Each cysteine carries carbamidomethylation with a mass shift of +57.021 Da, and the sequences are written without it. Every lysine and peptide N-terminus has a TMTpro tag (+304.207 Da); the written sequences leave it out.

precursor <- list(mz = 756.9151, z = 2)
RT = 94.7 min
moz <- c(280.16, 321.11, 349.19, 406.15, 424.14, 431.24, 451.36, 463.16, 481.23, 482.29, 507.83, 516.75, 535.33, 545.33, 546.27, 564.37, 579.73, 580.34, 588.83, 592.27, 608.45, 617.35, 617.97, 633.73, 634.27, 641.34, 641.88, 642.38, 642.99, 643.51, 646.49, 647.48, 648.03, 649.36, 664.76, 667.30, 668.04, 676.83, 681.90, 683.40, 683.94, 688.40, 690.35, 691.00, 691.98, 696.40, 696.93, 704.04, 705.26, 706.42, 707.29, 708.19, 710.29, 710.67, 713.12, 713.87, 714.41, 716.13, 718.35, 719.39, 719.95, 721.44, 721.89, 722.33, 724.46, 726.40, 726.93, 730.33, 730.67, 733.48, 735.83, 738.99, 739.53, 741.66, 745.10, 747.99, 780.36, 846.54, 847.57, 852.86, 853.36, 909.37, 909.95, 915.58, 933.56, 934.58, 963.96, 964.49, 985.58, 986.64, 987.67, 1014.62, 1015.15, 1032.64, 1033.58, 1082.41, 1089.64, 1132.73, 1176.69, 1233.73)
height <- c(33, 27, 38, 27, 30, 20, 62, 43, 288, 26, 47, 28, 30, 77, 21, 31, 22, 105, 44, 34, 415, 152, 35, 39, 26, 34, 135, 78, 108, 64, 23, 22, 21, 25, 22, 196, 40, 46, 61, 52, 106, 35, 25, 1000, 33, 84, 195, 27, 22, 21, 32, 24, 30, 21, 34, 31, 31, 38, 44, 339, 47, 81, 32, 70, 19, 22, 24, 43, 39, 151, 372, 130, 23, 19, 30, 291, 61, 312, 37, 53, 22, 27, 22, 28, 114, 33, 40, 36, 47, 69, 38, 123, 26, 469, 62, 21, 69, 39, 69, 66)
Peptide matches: {"LDTVLSVGSGFGG": "99%"}
Mods: only the fixed ones
Formula: C61[13C]7H110N14[15N]2O22
Precursor error: +0.0 ppm
Matched intensity: 35%
Cleavages seen: 7 of 12
Protein match: Polyketide beta-ketoacyl synthase (KY5_6669c, A0A291QJI6)
Residues: 395-407
Taxon: Streptomyces formicae
Measured neutral mass: 1511.816 Da
Peptide ends: one end was not made by the enzyme
Stretches of unproven order: L1-V4, F11-G13
Fragment assignments: b7 at 1032.64, b5 at 846.54, precursor-H2O(2+) at 747.99, y6 at 481.23, y8 at 667.30, b3-NH3 at 617.35, b4 at 733.48, b7-H2O at 1014.62, b6 at 933.56, y7 at 580.34, b8 at 1089.64, b9 at 1176.69, b10 at 1233.73, b7+i at 1033.58, y9 at 780.36, y6-H2O at 463.16, b5+i at 847.57, b6+i at 934.58, y3 at 280.16, y5 at 424.14, b6-H2O at 915.58, y5-H2O at 406.15, y6+i at 482.29, y8-H2O at 649.36

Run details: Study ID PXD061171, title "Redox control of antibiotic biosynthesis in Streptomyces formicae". organism=Streptomyces formicae. Sample details: material: whole-cell biomass; medium: SFM agar; time: 5 days growth. The peptides result from digestion with trypsin. Run on Orbitrap Eclipse, fragmented with CID. Fragments were measured at unit resolution, so match them within 0.5 m/z.